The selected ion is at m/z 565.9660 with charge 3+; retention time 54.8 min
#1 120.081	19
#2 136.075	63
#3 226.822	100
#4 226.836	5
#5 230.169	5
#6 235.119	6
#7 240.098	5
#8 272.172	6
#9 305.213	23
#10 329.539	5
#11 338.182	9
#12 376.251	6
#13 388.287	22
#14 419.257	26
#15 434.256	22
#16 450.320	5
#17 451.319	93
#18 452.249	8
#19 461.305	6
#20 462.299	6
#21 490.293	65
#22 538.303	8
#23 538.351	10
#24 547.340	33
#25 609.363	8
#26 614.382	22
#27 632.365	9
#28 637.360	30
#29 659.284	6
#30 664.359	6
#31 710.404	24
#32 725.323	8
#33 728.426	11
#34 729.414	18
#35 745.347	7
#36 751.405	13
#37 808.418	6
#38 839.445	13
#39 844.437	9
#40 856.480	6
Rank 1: (tmtpro)-NAFNTDDYK(tmtpro)
Conf.: high, 99%
PTMs: a TMTpro tag on the N-terminus and a TMTpro tag on K9; Chemical formula: C63[13C]14H116N14[15N]4O24; Mass error: +0.0 ppm; Explained intensity: 53%; Bonds covered: 8 of 8; Precursor neutral mass: 1694.876 Da; Order not shown by the fragments: none
Annotated peaks:
* 451.319 = y1
* 490.293 = b2
* 136.075 = Y immonium
* 637.360 = b3
* 419.257 = b1
* 305.213 = intact tag
* 614.382 = y2
* 120.081 = F immonium
* 729.414 = y3
* 751.405 = b4
* 844.437 = y4
* 609.363 = a3
* 462.299 = a2

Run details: Proteins were proteolysed with trypsin. Instrument | Orbitrap Fusion Lumos.